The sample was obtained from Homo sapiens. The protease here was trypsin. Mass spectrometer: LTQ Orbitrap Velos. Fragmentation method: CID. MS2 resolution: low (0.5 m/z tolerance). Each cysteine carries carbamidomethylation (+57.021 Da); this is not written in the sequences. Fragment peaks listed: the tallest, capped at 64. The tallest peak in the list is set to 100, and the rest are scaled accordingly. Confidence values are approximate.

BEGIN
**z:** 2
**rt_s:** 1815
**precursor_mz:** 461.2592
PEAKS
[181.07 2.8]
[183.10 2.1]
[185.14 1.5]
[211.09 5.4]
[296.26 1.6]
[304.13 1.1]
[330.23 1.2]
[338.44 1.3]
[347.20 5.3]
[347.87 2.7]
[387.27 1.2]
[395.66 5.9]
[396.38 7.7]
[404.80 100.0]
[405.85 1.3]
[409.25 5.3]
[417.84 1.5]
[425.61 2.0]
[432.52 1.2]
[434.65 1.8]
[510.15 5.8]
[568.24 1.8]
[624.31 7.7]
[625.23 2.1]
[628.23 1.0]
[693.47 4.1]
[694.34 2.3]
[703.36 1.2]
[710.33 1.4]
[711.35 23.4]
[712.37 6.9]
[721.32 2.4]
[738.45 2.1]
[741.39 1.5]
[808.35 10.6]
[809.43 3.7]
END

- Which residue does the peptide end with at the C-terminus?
  Arginine (R)

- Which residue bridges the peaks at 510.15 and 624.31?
  For a gap of 114.16, the match is asparagine (N), with residue mass 114.04.

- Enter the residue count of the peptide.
  Residue count: 8.

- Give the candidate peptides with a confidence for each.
  LPSNTLDR[Label:13C(6)] [99%]

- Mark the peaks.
  404.80 y7^2+
711.35 y6
808.35 y7
624.31 y5
712.37 y6 isotope
395.66 y7-18^2+
510.15 y4
211.09 b2
409.25 y3
347.20 y6-18^2+
693.47 y6-18
809.43 y7 isotope
181.07 y1
183.10 a2
625.23 y5 isotope
741.39 b7

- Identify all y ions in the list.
  y1, y3, y4, y5, y6 and y7.

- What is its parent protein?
  DNA-dependent protein kinase catalytic subunit (PRKDC, P78527), residues 2531 to 2538.

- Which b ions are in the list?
  b2 and b7.